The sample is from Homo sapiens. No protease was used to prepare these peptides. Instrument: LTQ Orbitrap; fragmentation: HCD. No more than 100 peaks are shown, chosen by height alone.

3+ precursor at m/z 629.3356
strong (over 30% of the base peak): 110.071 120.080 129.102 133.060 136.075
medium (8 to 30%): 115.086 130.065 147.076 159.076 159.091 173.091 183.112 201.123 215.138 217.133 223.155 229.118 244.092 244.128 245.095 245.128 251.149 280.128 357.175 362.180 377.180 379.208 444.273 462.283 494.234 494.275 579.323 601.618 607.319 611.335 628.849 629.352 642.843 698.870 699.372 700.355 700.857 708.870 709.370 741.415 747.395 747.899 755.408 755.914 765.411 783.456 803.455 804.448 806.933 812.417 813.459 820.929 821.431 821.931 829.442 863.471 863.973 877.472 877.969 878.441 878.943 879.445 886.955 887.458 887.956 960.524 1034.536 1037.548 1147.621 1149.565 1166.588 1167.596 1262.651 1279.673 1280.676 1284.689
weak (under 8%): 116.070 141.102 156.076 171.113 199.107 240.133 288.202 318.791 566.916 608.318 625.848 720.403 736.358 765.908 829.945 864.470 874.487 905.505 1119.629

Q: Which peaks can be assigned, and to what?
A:
- 133.060: y1
- 280.128: y2
- 377.180: y3
- 803.455: y7
- 874.487: y8
- 1037.548: y9
- 1166.588: y10
- 1279.673: y11
- 708.870: y12²⁺
- 765.411: y13²⁺
- 829.442: y14²⁺
- 886.955: y15²⁺
- 229.118: b2
- 357.175: b3
- 607.319: b5
- 720.403: b6
- 755.408: b13²⁺
- 877.472: b15²⁺
- 1149.565: y10-NH3
- 1262.651: y11-NH3
- 700.355: y12-NH3²⁺
- 820.929: y14-NH3²⁺
- 878.441: y15-NH3²⁺
- 201.123: a2
- 579.323: a5
- 217.133: PF-CO internal
- 223.155: LH-CO internal
- 240.133: AAP internal
- 244.092: DQ internal
- 245.128: PF internal
- 251.149: LH internal
- 379.208: QLH internal
- 494.234: DQLH internal
- 110.071: H immonium
- 120.080: F immonium
- 136.075: Y immonium
- 608.318: b5 13C
- 700.857: y12-NH3²⁺ 13C
- 709.370: y12²⁺ 13C
- 755.914: b13²⁺ 13C
- 765.908: y13²⁺ 13C
- 821.431: y14-NH3²⁺ 13C
- 821.931: y14-NH3²⁺ 13C2
- 829.945: y14²⁺ 13C
- 877.969: b15²⁺ 13C
- 878.943: y15-NH3²⁺ 13C
- 879.445: y15-NH3²⁺ 13C2
- 887.458: y15²⁺ 13C
- 887.956: y15²⁺ 13C2
- 1167.596: y10 13C
- 1280.676: y11 13C

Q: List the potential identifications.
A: IDQLHLEYAKRAAPFN, 99%

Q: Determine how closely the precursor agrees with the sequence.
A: The computed m/z is 629.3355; the error is therefore +0.2 ppm.

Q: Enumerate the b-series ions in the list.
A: b2, b3, b5, b6, b13 and b15.

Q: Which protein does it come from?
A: Alpha-actinin-4 (ACTN4, O43707), residues 526 to 541.